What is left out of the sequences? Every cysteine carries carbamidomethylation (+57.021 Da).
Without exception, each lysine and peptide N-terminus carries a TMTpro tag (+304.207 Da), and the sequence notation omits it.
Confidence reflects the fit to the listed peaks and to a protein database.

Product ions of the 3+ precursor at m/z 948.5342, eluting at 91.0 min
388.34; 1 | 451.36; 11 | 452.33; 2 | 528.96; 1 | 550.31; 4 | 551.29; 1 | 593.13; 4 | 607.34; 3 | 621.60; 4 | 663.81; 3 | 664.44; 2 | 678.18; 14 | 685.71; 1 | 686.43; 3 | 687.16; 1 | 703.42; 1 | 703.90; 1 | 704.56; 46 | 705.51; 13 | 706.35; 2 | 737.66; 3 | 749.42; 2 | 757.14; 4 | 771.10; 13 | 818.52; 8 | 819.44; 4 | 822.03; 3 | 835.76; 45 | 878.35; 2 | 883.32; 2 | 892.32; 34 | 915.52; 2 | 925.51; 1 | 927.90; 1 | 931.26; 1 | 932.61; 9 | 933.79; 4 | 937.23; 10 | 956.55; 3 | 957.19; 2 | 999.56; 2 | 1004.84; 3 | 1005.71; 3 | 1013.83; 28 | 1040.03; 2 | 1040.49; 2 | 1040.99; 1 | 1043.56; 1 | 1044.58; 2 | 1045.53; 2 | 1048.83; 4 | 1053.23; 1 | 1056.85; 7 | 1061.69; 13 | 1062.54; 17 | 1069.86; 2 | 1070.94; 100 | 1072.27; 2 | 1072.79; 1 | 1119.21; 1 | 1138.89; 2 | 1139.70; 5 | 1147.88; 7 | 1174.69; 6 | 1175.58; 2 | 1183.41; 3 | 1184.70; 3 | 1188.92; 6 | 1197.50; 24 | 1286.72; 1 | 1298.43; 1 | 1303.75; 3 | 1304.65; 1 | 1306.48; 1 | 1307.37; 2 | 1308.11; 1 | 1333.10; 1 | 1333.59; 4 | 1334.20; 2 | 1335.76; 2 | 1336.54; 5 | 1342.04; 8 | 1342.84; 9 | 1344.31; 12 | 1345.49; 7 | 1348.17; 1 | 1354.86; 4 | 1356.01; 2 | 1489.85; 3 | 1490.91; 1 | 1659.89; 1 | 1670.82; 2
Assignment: KGFNEGLWEIENNPGVK
Posterior probability: 99%
Intensity explained: 72% | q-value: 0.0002 | Organism: Mus musculus | Neutral mass: 2842.581 Da | Stretches of unproven order: G2-E5
Marked peaks:
- 451.36: y1
- 452.33: y1 isotope
- 550.31: y2
- 551.29: y2 isotope
- 593.13: b5 2+
- 607.34: y3
- 621.60: b6 2+
- 678.18: b7 2+
- 686.43: y4-H2O
- 704.56: y4
- 705.51: y4 isotope
- 737.66: b1
- 771.10: b8 2+
- 818.52: y5
- 819.44: y5 isotope
- 835.76: b9 2+
- 892.32: b10 2+
- 932.61: y6
- 933.79: y6 isotope
- 956.55: b11 2+
- 1013.83: b12 2+
- 1044.58: y7-NH3
- 1045.53: y7-NH3 isotope
- 1061.69: y7
- 1070.94: b13 2+
- 1147.88: b15 2+
- 1174.69: y8
- 1175.58: y8 isotope
- 1184.70: b5
- 1197.50: b16 2+
- 1303.75: y9
- 1304.65: y9 isotope
- 1354.86: b7
- 1356.01: b7 isotope
- 1489.85: y10
- 1490.91: y10 isotope

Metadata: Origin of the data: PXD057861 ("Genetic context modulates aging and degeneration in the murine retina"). Sample species: Mus musculus. Recorded for this sample: material: retina; mixed conditions: nine mouse strains at 4, 12 and 18 months, both sexes, plus pooled carrier channel. The peptides come from proteins digested with trypsin. Spectra were acquired by CID fragmentation; the instrument was Orbitrap Eclipse. Fragment tolerance: 0.5 m/z.